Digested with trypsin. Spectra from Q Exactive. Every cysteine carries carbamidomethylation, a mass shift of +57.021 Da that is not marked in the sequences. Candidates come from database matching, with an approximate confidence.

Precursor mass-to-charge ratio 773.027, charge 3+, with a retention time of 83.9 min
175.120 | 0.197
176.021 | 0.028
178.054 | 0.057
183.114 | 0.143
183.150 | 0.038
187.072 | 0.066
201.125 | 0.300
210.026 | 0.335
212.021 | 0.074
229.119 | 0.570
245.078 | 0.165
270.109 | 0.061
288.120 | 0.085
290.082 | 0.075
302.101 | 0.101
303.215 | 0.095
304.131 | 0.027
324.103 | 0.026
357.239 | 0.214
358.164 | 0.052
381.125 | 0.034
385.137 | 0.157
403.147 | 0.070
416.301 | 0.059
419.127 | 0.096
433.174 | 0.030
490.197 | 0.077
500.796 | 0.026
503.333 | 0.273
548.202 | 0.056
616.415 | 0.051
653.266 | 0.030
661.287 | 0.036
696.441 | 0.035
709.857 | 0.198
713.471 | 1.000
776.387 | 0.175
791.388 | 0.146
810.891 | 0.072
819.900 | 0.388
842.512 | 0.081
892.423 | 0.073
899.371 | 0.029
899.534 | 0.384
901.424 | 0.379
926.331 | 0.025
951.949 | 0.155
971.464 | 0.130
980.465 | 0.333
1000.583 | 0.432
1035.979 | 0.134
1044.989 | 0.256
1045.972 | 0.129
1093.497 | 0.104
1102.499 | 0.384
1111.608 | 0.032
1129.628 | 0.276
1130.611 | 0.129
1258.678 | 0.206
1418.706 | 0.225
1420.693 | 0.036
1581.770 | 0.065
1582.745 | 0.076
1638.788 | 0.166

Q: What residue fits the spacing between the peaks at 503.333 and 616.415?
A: It works out to 113.082, which fits leucine or isoleucine (L/I) (residue mass 113.084).

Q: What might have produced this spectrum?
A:
- IDEGTYGYCEETGEPISLKR [almost certain]

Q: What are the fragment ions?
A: y1 175.120, y2 303.215, y3 416.301, y4 503.333, y5 616.415, y6 713.471, y6++ 357.239, y7 842.512, y8 899.534, y9 1000.583, y9++ 500.796, y10 1129.628, y11 1258.678, y12 1418.706, y12++ 709.857, y13 1581.770, y13++ 791.388, y14 1638.788, y14++ 819.900, y15++ 901.424, y16++ 951.949, y17++ 980.465, y18++ 1044.989, y19++ 1102.499, b2 229.119, b3 358.164, y6-NH3 696.441, y10-H2O 1111.608, y14-H2O++ 810.891, y15-H2O++ 892.423, y17-H2O++ 971.464, y18-H2O++ 1035.979, y19-H2O++ 1093.497, b6-H2O 661.287, a2 201.125, internal-EG 187.072, internal-DE 245.078, internal-EGT-H2O 270.109, internal-EGT 288.120, internal-CE 290.082, internal-DEG 302.101, internal-YC 324.103, internal-GYC 381.125, internal-DEGT 403.147, internal-CEE 419.127